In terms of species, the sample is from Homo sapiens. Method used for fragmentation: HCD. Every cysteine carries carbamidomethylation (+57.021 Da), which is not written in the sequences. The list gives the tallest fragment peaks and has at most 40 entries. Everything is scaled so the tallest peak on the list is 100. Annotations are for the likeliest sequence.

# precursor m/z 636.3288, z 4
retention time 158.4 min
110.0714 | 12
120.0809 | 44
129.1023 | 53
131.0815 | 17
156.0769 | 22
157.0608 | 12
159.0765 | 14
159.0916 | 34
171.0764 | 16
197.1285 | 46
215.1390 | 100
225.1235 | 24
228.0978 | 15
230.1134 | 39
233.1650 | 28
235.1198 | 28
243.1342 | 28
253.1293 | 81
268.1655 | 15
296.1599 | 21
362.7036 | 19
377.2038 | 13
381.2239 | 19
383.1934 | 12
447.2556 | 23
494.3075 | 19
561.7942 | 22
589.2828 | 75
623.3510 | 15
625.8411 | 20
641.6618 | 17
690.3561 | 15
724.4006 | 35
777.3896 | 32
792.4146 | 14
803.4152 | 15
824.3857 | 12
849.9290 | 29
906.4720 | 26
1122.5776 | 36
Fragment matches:
156.0769: y1+
253.1293: y2+
381.2239: y3+
494.3075: y4+
623.3510: y5+
724.4006: y6+
362.7036: y6++
1122.5776: y10+
561.7942: y10++
625.8411: y11++
792.4146: y13++
849.9290: y14++
906.4720: y15++
243.1342: b2+
235.1198: y2-H2O+
225.1235: b2-H2O+
296.1599: b3-H2O+
383.1934: b4-H2O+
215.1390: a2+
131.0815: int. AS-CO
159.0765: int. AS
230.1134: int. TQ
110.0714: Imm-H
120.0809: Imm-F
159.0916: Imm-W
Suggested sequence: ELASTTQIDFWKPDSVTQ(deam)IKPH (very strong)
Mods: deamidation on Q18
Explained intensity: 65%
Bond coverage: 12 of 21
Organism: Homo sapiens
Measured neutral mass: 2541.286 Da
Order not fixed by the main ion series: E1-L2, A3-Q7, F10-W11, P13-V16